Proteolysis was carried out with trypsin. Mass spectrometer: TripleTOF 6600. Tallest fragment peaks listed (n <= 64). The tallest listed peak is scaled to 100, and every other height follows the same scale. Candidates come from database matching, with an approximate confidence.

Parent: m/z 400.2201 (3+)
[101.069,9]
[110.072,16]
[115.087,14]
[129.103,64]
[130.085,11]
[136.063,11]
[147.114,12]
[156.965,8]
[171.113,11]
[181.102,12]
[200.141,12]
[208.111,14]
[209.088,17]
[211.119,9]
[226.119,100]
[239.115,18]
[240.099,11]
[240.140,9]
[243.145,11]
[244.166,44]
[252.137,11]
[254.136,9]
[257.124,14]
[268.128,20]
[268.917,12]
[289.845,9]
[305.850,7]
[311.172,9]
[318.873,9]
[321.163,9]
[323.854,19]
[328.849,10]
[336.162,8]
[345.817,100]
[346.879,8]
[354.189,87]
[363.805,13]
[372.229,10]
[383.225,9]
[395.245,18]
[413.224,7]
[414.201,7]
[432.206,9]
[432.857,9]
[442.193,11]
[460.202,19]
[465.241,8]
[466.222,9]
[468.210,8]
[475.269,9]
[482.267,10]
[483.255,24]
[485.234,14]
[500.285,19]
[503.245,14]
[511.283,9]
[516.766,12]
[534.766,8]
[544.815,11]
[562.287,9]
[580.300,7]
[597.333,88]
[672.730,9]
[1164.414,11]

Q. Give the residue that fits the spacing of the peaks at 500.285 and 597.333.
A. gap=97.048; residue=proline (P); residue mass=97.053

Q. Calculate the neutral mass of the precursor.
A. That works out to 1197.638 Da: (m/z − 1.00728) × 3.

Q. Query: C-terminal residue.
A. It is lysine (K).

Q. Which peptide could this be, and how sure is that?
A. AKESSVPQQPK
Confidence in the match: secure, 99%

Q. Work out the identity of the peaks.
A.
- 147.114: y1
- 244.166: y2
- 372.229: y3
- 500.285: y4
- 597.333: y5
- 200.141: b2
- 503.245: b5
- 129.103: y1-18
- 130.085: y1-17
- 483.255: y4-17
- 580.300: y5-17
- 311.172: b3-18
- 485.234: b5-18

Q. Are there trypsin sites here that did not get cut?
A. Cleavage was missed after K2, for a total of 1.